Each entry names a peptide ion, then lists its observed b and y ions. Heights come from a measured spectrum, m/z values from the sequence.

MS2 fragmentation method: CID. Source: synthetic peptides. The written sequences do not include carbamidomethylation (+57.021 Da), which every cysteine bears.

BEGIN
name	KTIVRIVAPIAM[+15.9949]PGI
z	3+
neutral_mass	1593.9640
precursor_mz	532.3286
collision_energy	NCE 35
172.121, 1 b3^2+
189.123, 1 y2
230.150, 1 b2
286.176, 33 y3
343.234, 1 b3
356.247, 1 b6^2+
405.782, 1 b7^2+
433.212, 1 y4
441.300, 1 b8^2+
504.249, 1 y5
546.369, 2 b10^2+
577.342, 1 y11^2+
581.887, 2 b11^2+
617.333, 1 y6
626.876, 1 y12^2+
655.405, 100 b12^2+
683.418, 1 y13^2+
703.931, 1 b13^2+
711.488, 1 b6
714.385, 1 y7
732.442, 15 b14^2+
785.423, 1 y8
810.556, 1 b7
881.593, 1 b8
884.491, 1 y9
1091.730, 1 b10
1162.767, 1 b11
END

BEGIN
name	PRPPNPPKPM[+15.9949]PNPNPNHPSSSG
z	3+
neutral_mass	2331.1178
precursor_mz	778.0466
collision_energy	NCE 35
250.103, 1 y3
254.161, 4 b2
286.127, 1 y6^2+
330.185, 1 b6^2+
337.135, 3 y4
343.149, 1 y7^2+
351.214, 1 b3
378.711, 1 b7^2+
434.188, 14 y5
442.759, 1 b8^2+
448.267, 1 b4
491.285, 2 b9^2+
497.223, 2 y10^2+
554.244, 1 y11^2+
562.310, 8 b5
571.247, 2 y6
602.771, 6 y12^2+
613.329, 2 b11^2+
659.362, 5 b6
670.351, 9 b12^2+
676.288, 4 y13^2+
685.290, 100 y7
718.877, 4 b13^2+
724.815, 9 y14^2+
782.343, 1 y8
788.862, 1 y15^2+
824.425, 1 b15^2+
881.446, 8 b16^2+
884.510, 9 b8
885.915, 4 y17^2+
896.386, 1 y9
949.976, 46 b17^2+
981.563, 1 b9
991.463, 1 y19^2+
993.438, 6 y10
998.502, 1 b18^2+
1039.989, 18 y20^2+
1085.534, 1 b20^2+
1118.040, 1 y21^2+
1128.598, 2 b10
1129.050, 2 b21^2+
1204.534, 4 y12
1225.651, 1 b11
1351.570, 1 y13
1448.622, 1 y14
1673.770, 1 y16
END

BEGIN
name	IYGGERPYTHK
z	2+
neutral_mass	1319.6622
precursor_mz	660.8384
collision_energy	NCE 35
277.155, 10 b2
284.172, 7 y2
323.171, 1 y5^2+
334.176, 3 b3
385.219, 7 y3
387.201, 3 b7^2+
391.198, 1 b4
401.222, 4 y6^2+
465.743, 1 y7^2+
494.254, 6 y8^2+
519.256, 1 b9^2+
520.240, 4 b5
522.765, 37 y9^2+
548.283, 2 y4
587.786, 100 b10^2+
604.296, 38 y10^2+
645.336, 31 y5
676.341, 27 b6
773.394, 2 b7
801.437, 26 y6
930.479, 7 y7
936.457, 16 b8
987.501, 3 y8
1037.505, 59 b9
1044.522, 51 y9
1174.564, 51 b10
1207.585, 3 y10
END

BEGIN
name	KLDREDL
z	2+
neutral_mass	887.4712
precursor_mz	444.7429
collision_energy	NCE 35
132.102, 1 y1
242.186, 3 b2
247.129, 2 y2
321.682, 3 b5^2+
324.153, 1 y5^2+
357.213, 7 b3
376.171, 1 y3
379.196, 55 b6^2+
513.314, 2 b4
532.273, 17 y4
642.357, 3 b5
647.299, 66 y5
757.384, 2 b6
760.384, 100 y6
END

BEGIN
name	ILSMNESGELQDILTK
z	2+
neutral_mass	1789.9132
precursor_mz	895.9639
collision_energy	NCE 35
314.207, 5 b3
361.245, 23 y3
445.248, 3 b4
474.329, 11 y4
480.274, 1 y8^2+
552.301, 1 y10^2+
559.291, 5 b5
589.356, 30 y5
673.844, 9 y12^2+
688.333, 9 b6
717.414, 32 y6
739.364, 10 y13^2+
775.365, 9 b7
782.880, 56 y14^2+
830.498, 46 y7
832.387, 4 b8
839.422, 9 y15^2+
959.541, 16 y8
961.430, 10 b9
1016.562, 59 y9
1074.514, 11 b10
1103.594, 100 y10
1202.572, 12 b11
1232.637, 35 y11
1317.599, 14 b12
1346.680, 42 y12
1430.683, 21 b13
1477.720, 10 y13
1543.767, 13 b14
1564.752, 27 y14
1644.815, 5 b15
1677.836, 1 y15
END

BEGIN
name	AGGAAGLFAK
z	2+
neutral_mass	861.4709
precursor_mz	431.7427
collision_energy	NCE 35
129.066, 6 b2
147.113, 4 y1
186.087, 14 b3
218.150, 6 y2
257.124, 34 b4
268.166, 1 y5^2+
303.684, 1 y6^2+
328.162, 43 b5
339.203, 1 y7^2+
365.218, 16 y3
367.713, 18 y8^2+
385.183, 4 b6
396.224, 7 y9^2+
478.302, 8 y4
498.267, 10 b7
535.324, 93 y5
606.361, 100 y6
645.336, 7 b8
677.398, 10 y7
716.373, 10 b9
734.420, 38 y8
791.441, 12 y9
END

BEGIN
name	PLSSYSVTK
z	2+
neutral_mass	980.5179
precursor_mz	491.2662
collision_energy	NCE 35
147.113, 1 y1
211.144, 18 b2
248.160, 1 y2
298.176, 4 b3
299.166, 1 y5^2+
347.229, 1 y3
385.208, 1 b4
386.198, 1 y7^2+
434.261, 3 y4
442.740, 1 y8^2+
548.271, 1 b5
597.324, 4 y5
635.304, 1 b6
684.356, 8 y6
734.372, 1 b7
771.388, 100 y7
835.420, 1 b8
884.472, 10 y8
END